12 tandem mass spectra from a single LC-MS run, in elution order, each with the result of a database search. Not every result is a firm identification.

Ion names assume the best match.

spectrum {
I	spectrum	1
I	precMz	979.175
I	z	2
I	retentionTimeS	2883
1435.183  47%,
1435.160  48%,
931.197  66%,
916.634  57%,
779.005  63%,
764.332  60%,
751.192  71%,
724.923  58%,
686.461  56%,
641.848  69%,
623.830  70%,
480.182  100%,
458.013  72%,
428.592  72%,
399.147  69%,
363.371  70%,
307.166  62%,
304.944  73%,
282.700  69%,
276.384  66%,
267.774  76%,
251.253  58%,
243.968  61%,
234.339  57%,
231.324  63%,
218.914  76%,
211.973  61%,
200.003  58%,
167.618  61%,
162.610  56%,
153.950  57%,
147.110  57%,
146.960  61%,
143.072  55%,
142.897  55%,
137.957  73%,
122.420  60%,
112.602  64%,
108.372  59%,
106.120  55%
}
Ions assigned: none made
Candidates: not identified
Observed mass: 1956.335 Da

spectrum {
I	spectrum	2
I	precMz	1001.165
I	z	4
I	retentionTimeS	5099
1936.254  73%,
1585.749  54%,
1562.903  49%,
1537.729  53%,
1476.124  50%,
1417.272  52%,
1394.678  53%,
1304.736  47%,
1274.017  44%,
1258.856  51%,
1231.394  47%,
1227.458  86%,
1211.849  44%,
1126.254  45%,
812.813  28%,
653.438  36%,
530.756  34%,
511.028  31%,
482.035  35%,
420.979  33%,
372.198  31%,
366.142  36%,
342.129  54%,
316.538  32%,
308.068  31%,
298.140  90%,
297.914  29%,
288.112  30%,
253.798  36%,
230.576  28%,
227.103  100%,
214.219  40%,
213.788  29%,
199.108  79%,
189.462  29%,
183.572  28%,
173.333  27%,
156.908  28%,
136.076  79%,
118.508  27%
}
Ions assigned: none made
Candidates: no confident match
Observed mass: 4000.631 Da

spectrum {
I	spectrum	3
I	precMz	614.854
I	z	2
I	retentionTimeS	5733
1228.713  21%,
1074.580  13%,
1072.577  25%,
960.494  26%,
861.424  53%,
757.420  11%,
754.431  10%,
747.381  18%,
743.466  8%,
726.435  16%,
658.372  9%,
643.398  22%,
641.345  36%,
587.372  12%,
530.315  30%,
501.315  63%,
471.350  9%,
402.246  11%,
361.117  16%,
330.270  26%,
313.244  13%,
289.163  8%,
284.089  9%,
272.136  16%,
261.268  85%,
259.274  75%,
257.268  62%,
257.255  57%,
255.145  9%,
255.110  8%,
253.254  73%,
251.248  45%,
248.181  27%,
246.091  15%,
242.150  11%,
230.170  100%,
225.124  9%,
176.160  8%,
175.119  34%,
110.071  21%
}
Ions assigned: none made
Candidates: no confident match
Observed mass: 1227.693 Da

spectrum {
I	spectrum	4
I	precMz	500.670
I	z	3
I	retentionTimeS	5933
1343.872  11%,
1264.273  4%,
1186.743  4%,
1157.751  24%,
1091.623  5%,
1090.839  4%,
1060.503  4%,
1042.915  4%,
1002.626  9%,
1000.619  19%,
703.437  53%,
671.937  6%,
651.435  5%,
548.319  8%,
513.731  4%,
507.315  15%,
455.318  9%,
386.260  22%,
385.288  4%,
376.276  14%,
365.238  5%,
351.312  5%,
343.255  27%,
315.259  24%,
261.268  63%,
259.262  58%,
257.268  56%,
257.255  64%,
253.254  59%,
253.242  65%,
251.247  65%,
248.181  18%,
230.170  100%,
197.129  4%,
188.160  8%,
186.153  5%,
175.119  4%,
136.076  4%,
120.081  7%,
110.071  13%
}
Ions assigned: 376.276 y1 +K(tmt) | 507.315 y2 +M | 703.437 y4 +PV | 1157.751 y6 +PK(tmt) | 343.255 b1 +(tmt)-L | 315.259 a1 | 230.170 intact tag
Candidates:
* (tmt)-LPK(tmt)PVMK(tmt) - likely
Observed mass: 1498.988 Da

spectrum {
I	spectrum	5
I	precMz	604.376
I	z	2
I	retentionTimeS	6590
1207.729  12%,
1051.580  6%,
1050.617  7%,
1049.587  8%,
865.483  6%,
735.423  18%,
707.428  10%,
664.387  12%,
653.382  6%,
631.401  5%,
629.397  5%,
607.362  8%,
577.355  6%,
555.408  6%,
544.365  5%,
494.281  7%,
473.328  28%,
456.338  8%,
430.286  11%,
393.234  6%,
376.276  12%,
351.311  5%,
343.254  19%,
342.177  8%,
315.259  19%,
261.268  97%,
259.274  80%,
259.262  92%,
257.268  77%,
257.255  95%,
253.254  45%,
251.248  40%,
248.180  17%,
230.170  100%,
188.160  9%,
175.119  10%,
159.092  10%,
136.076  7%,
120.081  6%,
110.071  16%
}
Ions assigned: 376.276 y1 +K(tmt) | 473.328 y2 +P | 631.401 y4 +AS | 343.254 b1 +(tmt)-I | 430.286 b2 +S | 577.355 b3 +F | 735.423 b5 +AS | 315.259 a1 | 707.428 a5 | 120.081 immonium F | 230.170 intact tag
Candidates:
* (tmt)-ISFASPK(tmt) - unlikely
* (tmt)-ISFSAPK(tmt) - unlikely
The order of two neighbouring residues is in doubt.
Observed mass: 1206.737 Da

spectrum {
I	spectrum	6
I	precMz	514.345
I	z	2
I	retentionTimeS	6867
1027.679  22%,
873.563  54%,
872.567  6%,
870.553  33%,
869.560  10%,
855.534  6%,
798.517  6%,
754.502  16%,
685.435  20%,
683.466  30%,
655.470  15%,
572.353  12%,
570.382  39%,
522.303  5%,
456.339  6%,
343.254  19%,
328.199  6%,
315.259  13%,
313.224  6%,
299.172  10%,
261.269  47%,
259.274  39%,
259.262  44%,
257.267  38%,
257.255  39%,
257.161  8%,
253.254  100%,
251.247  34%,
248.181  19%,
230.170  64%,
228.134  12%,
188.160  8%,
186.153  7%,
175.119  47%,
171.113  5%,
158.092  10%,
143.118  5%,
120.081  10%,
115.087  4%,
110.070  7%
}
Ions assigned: 175.119 y1 +R | 572.353 y6 | 685.435 y7 +I | 343.254 b1 +(tmt)-L | 456.339 b2 +I | 570.382 b4 +GG | 683.466 b5 +L | 754.502 b6 +A | 158.092 y1-NH3 | 257.161 y2-NH3 | 328.199 y3-NH3 | 315.259 a1 | 655.470 a5 | 1027.679 precursor | 228.134 int IGG | 299.172 int GGLA | 230.170 intact tag
Candidates:
* (tmt)-LIGGLAVR - probable
Share of listed intensity explained: 40%
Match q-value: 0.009
Organism: Mytilus galloprovincialis
Observed mass: 1026.675 Da
Order taken from the database: none

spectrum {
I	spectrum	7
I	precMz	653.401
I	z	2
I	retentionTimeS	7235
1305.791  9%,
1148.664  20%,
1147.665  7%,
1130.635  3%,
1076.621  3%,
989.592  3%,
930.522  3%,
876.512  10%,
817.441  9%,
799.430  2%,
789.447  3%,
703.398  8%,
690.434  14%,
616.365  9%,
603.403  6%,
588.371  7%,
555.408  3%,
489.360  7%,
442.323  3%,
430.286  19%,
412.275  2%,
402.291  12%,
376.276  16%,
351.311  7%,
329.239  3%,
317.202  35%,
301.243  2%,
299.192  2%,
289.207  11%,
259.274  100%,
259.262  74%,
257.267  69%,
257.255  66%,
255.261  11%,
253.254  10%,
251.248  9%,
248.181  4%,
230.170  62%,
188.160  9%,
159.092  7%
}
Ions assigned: 376.276 y1 +K(tmt) | 489.360 y2 +L | 603.403 y3 +N | 876.512 y5 +C(cam)L | 989.592 y6 +I | 317.202 b1 +(tmt)-S | 430.286 b2 +I | 703.398 b4 +C(cam)L | 817.441 b5 +N | 930.522 b6 +L | 412.275 b2-H2O | 799.430 b5-H2O | 289.207 a1 | 402.291 a2 | 789.447 a5 | 1305.791 precursor | 230.170 intact tag
Candidates:
* (tmt)-SIC(cam)LNLK(tmt) - likely
Observed mass: 1304.787 Da

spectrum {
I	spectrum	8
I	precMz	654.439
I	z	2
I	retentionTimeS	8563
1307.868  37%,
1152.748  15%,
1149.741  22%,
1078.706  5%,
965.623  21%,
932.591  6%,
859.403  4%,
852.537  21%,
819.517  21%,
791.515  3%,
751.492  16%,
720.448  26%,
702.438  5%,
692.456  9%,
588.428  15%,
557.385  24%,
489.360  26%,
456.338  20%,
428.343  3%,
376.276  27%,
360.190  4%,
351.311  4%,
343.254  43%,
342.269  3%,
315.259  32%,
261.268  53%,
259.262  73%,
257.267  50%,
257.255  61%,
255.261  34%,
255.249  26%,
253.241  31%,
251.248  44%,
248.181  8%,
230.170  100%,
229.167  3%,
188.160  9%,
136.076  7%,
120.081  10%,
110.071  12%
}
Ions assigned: 376.276 y1 +K(tmt) | 489.360 y2 +L | 588.428 y3 +V | 751.492 y4 +Y | 852.537 y5 +T | 965.623 y6 +L | 343.254 b1 +(tmt)-I | 456.338 b2 +L | 557.385 b3 +T | 720.448 b4 +Y | 819.517 b5 +V | 702.438 b4-H2O | 315.259 a1 | 428.343 a2 | 692.456 a4 | 1307.868 precursor | 136.076 immonium Y | 230.170 intact tag
Candidates:
* (tmt)-ILTYVLK(tmt) - likely
Observed mass: 1306.863 Da

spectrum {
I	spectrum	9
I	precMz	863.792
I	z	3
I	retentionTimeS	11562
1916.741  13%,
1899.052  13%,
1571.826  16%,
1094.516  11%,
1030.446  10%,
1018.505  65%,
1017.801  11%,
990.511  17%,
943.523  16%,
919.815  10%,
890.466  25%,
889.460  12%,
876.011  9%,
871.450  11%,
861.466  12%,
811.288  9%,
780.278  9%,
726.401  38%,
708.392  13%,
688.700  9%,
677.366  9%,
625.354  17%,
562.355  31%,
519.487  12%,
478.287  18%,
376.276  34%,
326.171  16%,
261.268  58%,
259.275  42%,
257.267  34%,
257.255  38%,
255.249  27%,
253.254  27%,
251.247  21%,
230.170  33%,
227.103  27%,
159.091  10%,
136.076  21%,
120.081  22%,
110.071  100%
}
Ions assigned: 376.276 y1 +K(tmt) | 562.355 y2 +W | 478.287 b2 +(tmt)-FT | 625.354 b3 +F | 726.401 b4 +T | 889.460 b5 +Y | 1018.505 b6 +E | 708.392 b4-H2O | 871.450 b5-H2O | 861.466 a5 | 990.511 a6 | 227.103 int PE | 326.171 int PEV | 110.071 immonium H | 120.081 immonium F | 136.076 immonium Y | 159.091 immonium W | 230.170 intact tag
Candidates:
* (tmt)-FTFTYEHFPEVVGMLWK(tmt) - probable
Share of listed intensity explained: 54%
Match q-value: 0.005
Organism: Mytilus galloprovincialis
Observed mass: 2588.354 Da
Order taken from the database: F1-T2, H7-L15

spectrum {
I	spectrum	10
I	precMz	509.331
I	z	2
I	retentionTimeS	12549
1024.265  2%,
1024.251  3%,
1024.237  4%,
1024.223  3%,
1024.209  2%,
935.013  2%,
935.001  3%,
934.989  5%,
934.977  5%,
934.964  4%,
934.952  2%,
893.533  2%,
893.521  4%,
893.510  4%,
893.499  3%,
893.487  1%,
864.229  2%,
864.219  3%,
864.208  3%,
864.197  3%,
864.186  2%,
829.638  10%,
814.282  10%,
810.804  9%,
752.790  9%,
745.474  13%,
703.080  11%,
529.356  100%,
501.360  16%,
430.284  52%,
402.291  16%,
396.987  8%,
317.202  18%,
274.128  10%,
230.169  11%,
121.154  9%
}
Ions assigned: none made
Candidates: unassigned
Observed mass: 1016.647 Da

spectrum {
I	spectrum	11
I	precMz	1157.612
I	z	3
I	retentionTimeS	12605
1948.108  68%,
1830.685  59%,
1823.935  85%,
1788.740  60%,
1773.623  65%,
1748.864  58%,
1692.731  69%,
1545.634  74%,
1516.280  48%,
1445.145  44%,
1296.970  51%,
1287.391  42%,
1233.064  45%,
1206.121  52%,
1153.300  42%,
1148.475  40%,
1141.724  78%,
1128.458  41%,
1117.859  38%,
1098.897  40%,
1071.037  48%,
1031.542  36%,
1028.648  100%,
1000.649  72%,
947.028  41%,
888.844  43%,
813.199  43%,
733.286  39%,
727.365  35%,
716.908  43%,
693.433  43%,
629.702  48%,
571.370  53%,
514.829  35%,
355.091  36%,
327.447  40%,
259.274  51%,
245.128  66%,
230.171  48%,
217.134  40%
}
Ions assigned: 1545.634 y12 | 1028.648 b6 | 514.829 b6^2 | 1141.724 b7 +I | 571.370 b7^2 | 693.433 b9^2 +PF | 1000.649 a6 | 230.171 intact tag
Candidates:
* (tmt)-LK(tmt)EAGAIPFIITNVSELC(cam)MWYESANR - possible
Observed mass: 3469.814 Da

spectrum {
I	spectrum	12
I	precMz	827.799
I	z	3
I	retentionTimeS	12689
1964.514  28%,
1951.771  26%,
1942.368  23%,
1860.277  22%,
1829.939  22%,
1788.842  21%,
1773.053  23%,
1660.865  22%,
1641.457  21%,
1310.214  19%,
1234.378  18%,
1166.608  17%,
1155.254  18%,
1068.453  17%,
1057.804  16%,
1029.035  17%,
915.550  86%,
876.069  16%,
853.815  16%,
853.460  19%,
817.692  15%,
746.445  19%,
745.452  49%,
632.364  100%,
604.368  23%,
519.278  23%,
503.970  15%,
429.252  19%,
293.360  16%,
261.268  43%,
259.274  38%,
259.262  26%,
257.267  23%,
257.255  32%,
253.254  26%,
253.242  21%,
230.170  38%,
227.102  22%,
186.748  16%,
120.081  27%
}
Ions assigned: 853.460 y5 | 519.278 b3 +(tmt)-TMG | 632.364 b4 +I | 745.452 b5 +I | 915.550 b7 +LG | 604.368 a4 | 120.081 immonium F | 230.170 intact tag
Candidates:
* (tmt)-TMGIILGIFNPELSDFQK(tmt) - likely
Observed mass: 2480.375 Da

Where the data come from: The sample originates from Mytilus galloprovincialis. Sample details: material: oocytes; multiplexed conditions: seawater control, DMSO 1.5 M, ethylene glycol 1.5 M, each cryoprotectant with flash freezing or monitored slow freezing; fraction: 8. Cleaved with trypsin. What were the spectra measured on? LTQ Orbitrap Elite.